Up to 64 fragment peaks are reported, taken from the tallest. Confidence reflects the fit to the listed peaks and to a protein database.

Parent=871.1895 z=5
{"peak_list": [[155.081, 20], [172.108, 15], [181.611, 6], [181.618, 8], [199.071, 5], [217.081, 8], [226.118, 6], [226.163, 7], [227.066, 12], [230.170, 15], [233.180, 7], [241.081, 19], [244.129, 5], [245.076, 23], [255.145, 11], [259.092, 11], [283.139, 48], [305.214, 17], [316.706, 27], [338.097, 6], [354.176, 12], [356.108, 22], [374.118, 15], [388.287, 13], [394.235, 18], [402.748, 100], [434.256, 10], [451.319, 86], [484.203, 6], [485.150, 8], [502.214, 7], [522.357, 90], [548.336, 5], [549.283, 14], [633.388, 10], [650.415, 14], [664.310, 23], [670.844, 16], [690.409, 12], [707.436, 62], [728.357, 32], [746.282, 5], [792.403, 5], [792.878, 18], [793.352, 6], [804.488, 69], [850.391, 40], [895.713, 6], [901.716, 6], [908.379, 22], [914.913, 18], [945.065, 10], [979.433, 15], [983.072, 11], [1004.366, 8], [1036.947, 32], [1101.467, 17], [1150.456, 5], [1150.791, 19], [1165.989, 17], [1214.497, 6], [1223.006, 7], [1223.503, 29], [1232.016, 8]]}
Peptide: EDDEDK(+304.21)DEDEEDEEDK(+304.21)EEDEEEDVPGQAK(+304.21), probability 90%
Mods: a TMTpro tag on K6, a TMTpro tag on K16 and a TMTpro tag on K29 | Error: +0.5 ppm | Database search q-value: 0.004 | Protein match: Calreticulin (CALR, P27797) | Protein positions: 386-414 | Observed mass: 4350.911 Da | Stretches of unproven order: E1-D2, D3-E17, E18-D19, E20-D23
Annotated peaks: 402.748 y5²⁺, 522.357 y2, 451.319 y1, 804.488 y5, 707.436 y4, 283.139 int(PGQ), 245.076 b2, 356.108 int(EDE-H2O), 155.081 int(PG), 1150.791 b23³⁺ iso1, 241.081 int(EE-H2O), 394.235 y5-NH3²⁺, 305.214 cleaved tag, 374.118 int(EDE), 650.415 y3, 690.409 y4-NH3, 227.066 b2-H2O, 354.176 int(PGQA), 259.092 int(EE), 983.072 b19³⁺, 633.388 y3-NH3, 217.081 a2, 226.163 y1²⁺, 901.716 b17³⁺, 1150.456 b23³⁺, 792.403 int(DEDK(+304.21)), 548.336 int(DK(+304.21))

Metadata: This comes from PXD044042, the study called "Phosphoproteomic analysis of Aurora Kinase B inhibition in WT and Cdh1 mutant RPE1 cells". The sample under study is from Homo sapiens. Conditions of this sample: strain: RPE1; material: cells; tmt mix: wild type and Cdh1 mutant, barasertib and untreated. The proteins underwent trypsin digestion. MS instrument: Orbitrap Eclipse | fragmentation: HCD.